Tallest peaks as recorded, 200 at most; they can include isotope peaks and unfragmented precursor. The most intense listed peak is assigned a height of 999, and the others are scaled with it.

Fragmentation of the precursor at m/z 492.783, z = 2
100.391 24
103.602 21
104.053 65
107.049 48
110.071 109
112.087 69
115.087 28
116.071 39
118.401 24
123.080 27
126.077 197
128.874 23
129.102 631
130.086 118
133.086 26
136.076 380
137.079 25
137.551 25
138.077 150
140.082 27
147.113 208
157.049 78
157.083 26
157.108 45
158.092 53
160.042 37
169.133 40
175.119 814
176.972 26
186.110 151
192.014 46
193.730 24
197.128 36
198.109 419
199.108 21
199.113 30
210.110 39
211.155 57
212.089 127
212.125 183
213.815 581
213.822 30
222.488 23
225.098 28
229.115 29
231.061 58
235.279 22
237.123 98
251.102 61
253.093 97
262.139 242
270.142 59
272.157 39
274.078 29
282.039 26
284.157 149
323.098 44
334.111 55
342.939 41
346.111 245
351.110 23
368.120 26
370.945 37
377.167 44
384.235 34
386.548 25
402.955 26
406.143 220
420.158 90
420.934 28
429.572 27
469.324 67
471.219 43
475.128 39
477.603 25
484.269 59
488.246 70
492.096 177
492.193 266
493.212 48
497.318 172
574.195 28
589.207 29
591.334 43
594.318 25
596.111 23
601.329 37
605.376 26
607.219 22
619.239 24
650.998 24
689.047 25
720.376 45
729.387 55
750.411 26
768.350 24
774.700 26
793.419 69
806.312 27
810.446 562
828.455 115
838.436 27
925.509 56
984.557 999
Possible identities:
- RVQLPTDR - 0.99
Modified residues: none | Calculated monoisotopic mass: 983.5512 Da | Bonds covered: 5 of 7 | Observed mass: 983.551 Da | Residues the ladder does not order: P5-D7
Interpreted peaks: 984.56 = precursor; 175.12 = y1; 810.45 = b7; 497.32 = b4; 828.46 = y7; 488.25 = y4; 112.09 = R-NH3 immonium; 793.42 = b7-NH3; 469.32 = a4; 484.27 = precursor-NH3++; 729.39 = y6; 158.09 = y1-NH3; 157.11 = y1-H2O; 471.22 = y4-NH3; 601.33 = y5; 384.24 = b3

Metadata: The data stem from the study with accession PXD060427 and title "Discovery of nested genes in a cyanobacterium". Organism(s): Synechocystis sp. PCC 6803. The sample: strain: PCC 6803 wild type; material: cells; genotype: wild type carrying rhamnose-inducible FLAG-tagged protein plasmid; medium: CD medium, high-density cultivation; time: 24 h after rhamnose induction; extract: anti-FLAG co-immunoprecipitation eluate. Digestion of the proteins employed trypsin. MS used: Q Exactive HF. These are deconvoluted peaks, so an ion of higher charge, the precursor included, can appear at its 1+ m/z.